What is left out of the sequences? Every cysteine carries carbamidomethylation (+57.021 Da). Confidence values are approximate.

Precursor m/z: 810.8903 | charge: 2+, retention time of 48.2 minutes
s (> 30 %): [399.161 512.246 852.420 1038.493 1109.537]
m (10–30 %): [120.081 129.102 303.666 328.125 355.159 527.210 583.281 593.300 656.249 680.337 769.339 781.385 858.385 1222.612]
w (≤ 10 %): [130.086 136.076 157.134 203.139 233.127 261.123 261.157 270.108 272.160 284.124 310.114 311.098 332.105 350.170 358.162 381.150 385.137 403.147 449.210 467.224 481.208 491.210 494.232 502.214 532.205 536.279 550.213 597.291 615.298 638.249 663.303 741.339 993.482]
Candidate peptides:
  (fo)-QGNALAWATSGGQGFK, 90%
PTMs: formylation on the N-terminus
Chemical formula: C71H105N21O23
Intensity explained: 67%
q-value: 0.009
Neutral mass: 1619.766 Da
Order taken from the database: Q1-N3, G12-K16
Fragment ions:
* 399.161 = b4
* 1109.537 = y11
* 512.246 = b5
* 852.420 = y9
* 1038.493 = y10
* 328.125 = b3
* 781.385 = y8
* 583.281 = b6
* 680.337 = y7
* 1222.612 = y12
* 593.300 = y6
* 129.102 = y1-18
* 120.081 = imm. F
* 310.114 = b3-18
* 663.303 = y7-17
* 381.150 = b4-18
* 494.232 = b5-18
* 536.279 = y5
* 130.086 = y1-17
* 311.098 = b3-17

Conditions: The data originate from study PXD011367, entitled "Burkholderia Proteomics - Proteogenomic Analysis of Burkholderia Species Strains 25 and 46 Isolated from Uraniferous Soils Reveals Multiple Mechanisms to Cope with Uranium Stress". The biological material was derived from Burkholderia sp. H5.7(2011). The sample: strain: SRS-46; genome: SAMN08567954; material: cells; treatment: untreated (no uranium); dose: 0 µM uranium; time: 1 day; medium: 4 M medium with 0.04% yeast extract. The proteins were cleaved with trypsin. Note that the instrument was Q Exactive.